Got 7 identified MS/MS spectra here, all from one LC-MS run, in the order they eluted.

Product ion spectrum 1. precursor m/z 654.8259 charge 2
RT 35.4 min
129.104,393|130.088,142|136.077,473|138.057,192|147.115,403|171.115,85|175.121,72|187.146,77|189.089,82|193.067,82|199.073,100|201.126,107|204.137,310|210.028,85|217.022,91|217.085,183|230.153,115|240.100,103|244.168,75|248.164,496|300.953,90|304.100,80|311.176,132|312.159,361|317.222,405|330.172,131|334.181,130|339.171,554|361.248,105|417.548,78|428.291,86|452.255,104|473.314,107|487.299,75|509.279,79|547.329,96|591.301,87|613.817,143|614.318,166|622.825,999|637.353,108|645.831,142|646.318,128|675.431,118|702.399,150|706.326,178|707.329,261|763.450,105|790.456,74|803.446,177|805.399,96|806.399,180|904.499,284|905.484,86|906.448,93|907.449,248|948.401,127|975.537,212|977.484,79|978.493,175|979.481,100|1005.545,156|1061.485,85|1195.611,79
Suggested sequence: (fo)-M(ox)QSQDKWITK 0.85
Bond coverage: 7 of 9
Residues whose order the peaks leave open: M1-Q2, S3-Q4
Assigned peaks:
129.10 y1-H2O
130.09 y1-NH3
147.12 y1
230.15 y2-H2O
240.10 b2-CH4SO
248.16 y2
304.10 b2
361.25 y3
547.33 y4
622.83 parent-CH4SO^2
675.43 y5
790.46 y6
948.40 b7
1005.55 y8
1061.49 b8

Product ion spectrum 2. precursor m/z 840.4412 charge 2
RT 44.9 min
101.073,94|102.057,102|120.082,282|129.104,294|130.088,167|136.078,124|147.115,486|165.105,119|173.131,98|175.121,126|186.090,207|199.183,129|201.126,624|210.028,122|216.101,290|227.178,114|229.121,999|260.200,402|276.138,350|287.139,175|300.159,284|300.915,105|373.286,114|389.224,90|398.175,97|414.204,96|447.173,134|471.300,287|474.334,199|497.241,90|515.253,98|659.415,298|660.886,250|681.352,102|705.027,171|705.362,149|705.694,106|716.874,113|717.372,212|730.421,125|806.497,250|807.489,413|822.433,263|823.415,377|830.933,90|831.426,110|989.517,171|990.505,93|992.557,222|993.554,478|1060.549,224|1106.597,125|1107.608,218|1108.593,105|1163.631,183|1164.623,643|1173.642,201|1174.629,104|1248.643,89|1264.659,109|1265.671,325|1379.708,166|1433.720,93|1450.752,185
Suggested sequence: VEANTGNGEFGQTILK at M+2 0.95
Bond coverage: 11 of 15
Protein: GMP synthase [glutamine-hydrolyzing] (guaA, A0AB35FZ54)
Organism: Leuconostoc gelidum
Residues whose order the peaks leave open: V1-E2, G8-F10, G11-Q12
Assigned peaks:
101.07 imm(Q)
102.06 imm(E)
120.08 imm(F)
129.10 y1-H2O
130.09 y1-NH3
147.12 y1
201.13 a2
229.12 b2
260.20 y2
287.14 internal ANT
300.16 b3
373.29 y3
414.20 b4
474.33 y4
497.24 b5-H2O
515.25 b5
659.42 y6
681.35 y13-NH3^2
992.56 y9
993.55 y9 isotope
1106.60 y10
1107.61 y10 isotope
1264.66 y12
1265.67 y12 isotope

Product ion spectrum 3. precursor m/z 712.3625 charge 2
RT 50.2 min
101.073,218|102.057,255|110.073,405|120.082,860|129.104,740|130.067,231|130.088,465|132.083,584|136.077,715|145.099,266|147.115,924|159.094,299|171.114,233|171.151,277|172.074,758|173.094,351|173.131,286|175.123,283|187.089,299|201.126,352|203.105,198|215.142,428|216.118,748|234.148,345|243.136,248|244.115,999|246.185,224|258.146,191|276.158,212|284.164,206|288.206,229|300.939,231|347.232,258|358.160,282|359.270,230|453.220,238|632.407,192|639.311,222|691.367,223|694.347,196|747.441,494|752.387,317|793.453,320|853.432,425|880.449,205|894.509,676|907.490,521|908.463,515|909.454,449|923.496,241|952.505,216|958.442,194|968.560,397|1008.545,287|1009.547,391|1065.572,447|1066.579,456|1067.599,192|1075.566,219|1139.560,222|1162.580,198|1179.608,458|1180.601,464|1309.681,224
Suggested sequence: GWNGTNGTFELVK at M+1 0.95
Bond coverage: 8 of 12
Protein: Peptide ABC transporter substrate-binding protein (KIJ07_01285, A0ABS7V110)
Organism: Leuconostoc gelidum
Residues whose order the peaks leave open: G1-W2, G7-E10
Assigned peaks:
102.06 imm(E)
120.08 imm(F)
129.10 y1-H2O
130.09 y1-NH3
147.12 y1
159.09 imm(W)
216.12 a2
244.12 b2
246.19 y2
358.16 b3
359.27 y3
793.45 y7
907.49 y8
1008.55 y9
1009.55 y9 isotope
1065.57 y10
1066.58 y10 isotope
1162.58 y11-NH3
1179.61 y11
1180.60 y11 isotope

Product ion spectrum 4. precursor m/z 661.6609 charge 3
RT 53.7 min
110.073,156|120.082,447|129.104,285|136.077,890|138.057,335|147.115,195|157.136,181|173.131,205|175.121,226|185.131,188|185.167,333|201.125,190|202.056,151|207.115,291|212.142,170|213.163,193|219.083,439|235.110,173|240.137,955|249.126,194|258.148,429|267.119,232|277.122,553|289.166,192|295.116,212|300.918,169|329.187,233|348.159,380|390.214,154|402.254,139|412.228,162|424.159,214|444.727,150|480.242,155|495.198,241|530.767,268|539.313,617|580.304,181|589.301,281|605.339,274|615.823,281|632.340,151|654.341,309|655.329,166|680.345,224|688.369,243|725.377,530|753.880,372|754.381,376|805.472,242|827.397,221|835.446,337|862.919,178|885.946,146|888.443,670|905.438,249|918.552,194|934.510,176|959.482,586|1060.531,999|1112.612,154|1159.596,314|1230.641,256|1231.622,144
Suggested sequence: GSLAM(ox)FEAVTAYADHLNR at M+1 0.99
Bond coverage: 15 of 17
Residues whose order the peaks leave open: G1-L3
Assigned peaks:
110.07 imm(H)
120.08 imm(F)
136.08 imm(Y)
157.14 internal LA-CO
173.13 internal SL-CO
175.12 y1
185.13 internal LA
201.13 internal SL
207.12 internal AY-CO
219.08 internal AM(ox)
235.11 internal AY
240.14 b3-H2O
249.13 internal FE-CO
258.15 b3
267.12 internal M(ox)F-CO
277.12 internal FE
289.17 y2
295.12 internal M(ox)F
329.19 b4
348.16 internal FEA
402.25 y3
424.16 internal M(ox)FE
444.73 y7^2
480.24 y8^2
495.20 internal AM(ox)FE
530.77 y9^2
539.31 y4
580.30 y10^2
615.82 y11^2
654.34 y5
655.33 parent-H2O^3
680.35 y12^2
725.38 y6
753.88 y13^2
754.38 y13^2 isotope
827.40 y14^2
862.92 y15^2
888.44 y7
959.48 y8
1060.53 y9
1159.60 y10
1230.64 y11

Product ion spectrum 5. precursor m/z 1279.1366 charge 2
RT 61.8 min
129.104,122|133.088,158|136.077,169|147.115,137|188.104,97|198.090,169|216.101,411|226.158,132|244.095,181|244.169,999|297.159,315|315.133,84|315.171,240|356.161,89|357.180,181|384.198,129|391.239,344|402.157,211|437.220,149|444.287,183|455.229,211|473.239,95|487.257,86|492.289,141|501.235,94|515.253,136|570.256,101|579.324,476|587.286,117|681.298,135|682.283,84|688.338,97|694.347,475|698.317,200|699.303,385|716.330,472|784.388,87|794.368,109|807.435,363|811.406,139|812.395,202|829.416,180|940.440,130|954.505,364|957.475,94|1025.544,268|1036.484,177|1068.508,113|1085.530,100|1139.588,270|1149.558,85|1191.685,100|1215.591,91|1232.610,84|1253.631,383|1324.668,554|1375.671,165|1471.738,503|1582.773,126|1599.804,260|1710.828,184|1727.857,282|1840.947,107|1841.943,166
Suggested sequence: NTVSANEIQQFANNAFLDSTFPK at M+1 0.99
Bond coverage: 20 of 22
Protein: UPF0346 protein KII88_06215 (KII88_06215, A0AB35FZN5)
Organism: Leuconostoc gelidum
Residues whose order the peaks leave open: N1-T2, S4-A5
Assigned peaks:
129.10 y1-H2O
147.12 y1
188.10 a2
198.09 b2-H2O
216.10 b2
226.16 y2-H2O
244.10 internal NE
244.17 y2
297.16 b3-H2O
315.13 internal ANE
315.17 b3
357.18 internal NEI
391.24 y3
455.23 b5-H2O
473.24 b5
492.29 y4
570.26 b6-NH3
579.32 y5
587.29 b6
688.34 a7
694.35 y6
698.32 b7-H2O
699.30 b7-NH3
716.33 b7
807.44 y7
811.41 b8-H2O
812.40 b8-NH3
829.42 b8
940.44 b9-NH3
954.51 y8
957.48 b9
1025.54 y9
1068.51 b10-NH3
1085.53 b10
1139.59 y10
1215.59 b11-NH3
1232.61 b11
1253.63 y11
1324.67 y12
1471.74 y13
1582.77 y14-NH3
1599.80 y14
1710.83 y15-NH3
1727.86 y15
1840.95 y16
1841.94 y16 isotope

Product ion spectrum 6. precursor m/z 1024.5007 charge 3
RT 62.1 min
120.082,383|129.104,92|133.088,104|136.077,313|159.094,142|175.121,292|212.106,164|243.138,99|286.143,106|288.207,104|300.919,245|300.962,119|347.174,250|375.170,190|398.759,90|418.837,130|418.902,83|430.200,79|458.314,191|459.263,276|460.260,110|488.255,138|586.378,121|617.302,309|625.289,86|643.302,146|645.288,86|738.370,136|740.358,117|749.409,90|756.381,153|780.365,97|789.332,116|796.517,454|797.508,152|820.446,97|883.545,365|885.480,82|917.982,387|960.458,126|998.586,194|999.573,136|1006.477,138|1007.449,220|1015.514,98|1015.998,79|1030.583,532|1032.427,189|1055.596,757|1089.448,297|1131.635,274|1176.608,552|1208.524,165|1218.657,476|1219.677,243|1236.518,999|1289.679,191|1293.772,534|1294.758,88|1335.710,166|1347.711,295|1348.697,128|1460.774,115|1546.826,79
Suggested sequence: RWDSDEGWGFPGGYLEYGDSPIQAVIR at M+1 0.99
Bond coverage: 15 of 26
Protein: NUDIX domain-containing protein (KIJ07_05410, A0ABS7V3A1)
Organism: Leuconostoc gelidum
Residues whose order the peaks leave open: R1-E6, G7-W8, P11-Y14, P21-I22, A24-V25
Assigned peaks:
120.08 imm(F)
136.08 imm(Y)
159.09 imm(W)
175.12 y1
212.11 internal PGG
243.14 internal LE
288.21 y2
375.17 internal PGGY
398.76 y7^2
458.31 y4
488.26 internal PGGYL
586.38 y5
617.30 internal PGGYLE
789.33 b6
796.52 y7
883.55 y8
917.98 y17^2
998.59 y9
1032.43 b8
1055.60 y10
1089.45 b9
1208.52 a10
1218.66 y11
1236.52 b10
1347.71 y12
1460.77 y13

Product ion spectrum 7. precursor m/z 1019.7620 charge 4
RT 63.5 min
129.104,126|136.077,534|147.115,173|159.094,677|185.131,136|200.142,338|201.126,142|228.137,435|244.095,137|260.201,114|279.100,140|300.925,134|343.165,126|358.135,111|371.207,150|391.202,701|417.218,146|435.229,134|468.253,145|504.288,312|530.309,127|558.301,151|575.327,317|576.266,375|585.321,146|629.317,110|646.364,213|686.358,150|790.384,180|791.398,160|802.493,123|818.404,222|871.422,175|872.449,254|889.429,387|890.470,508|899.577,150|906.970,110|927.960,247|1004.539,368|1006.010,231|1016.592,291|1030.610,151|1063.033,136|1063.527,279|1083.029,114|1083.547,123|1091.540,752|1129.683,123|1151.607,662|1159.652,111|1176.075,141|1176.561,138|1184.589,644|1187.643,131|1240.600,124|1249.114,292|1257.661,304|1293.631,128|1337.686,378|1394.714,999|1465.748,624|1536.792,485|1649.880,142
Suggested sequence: LASYIQDVPTVYDLEWGNGVLYGDIFKEPEYEHSK at M+1 0.90
Bond coverage: 18 of 34
Residues whose order the peaks leave open: L1-A2, S3-Y4, Q6-D7, P9-V11, Y12-D13, G19-V20, Y22-I25, F26-E28, P29-E32, H33-S34
Assigned peaks:
129.10 y1-H2O
136.08 imm(Y)
147.12 y1
159.09 imm(W)
185.13 b2
343.17 internal QDV
371.21 y3
417.22 b4-H2O
435.23 b4
504.29 internal DIFK
530.31 b5-H2O
791.40 b7
871.42 y14^2
872.45 b8-H2O
889.43 y7
890.47 b8
927.96 y15^2
1006.01 y17^2
1063.03 y18^2
1063.53 y18^2 isotope
1083.03 y19-NH3^2
1091.54 y19^2
1159.65 a11
1176.08 y20-NH3^2
1176.56 y30^3
1184.59 y20^2
1187.64 b11
1240.60 y21-NH3^2
1249.11 y21^2
1293.63 y10
1465.75 b13

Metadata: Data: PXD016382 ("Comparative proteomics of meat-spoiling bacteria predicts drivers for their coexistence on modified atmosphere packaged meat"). Proteolytic enzyme: trypsin. Precursors were fragmented using HCD; instrument: Q Exactive HF-X.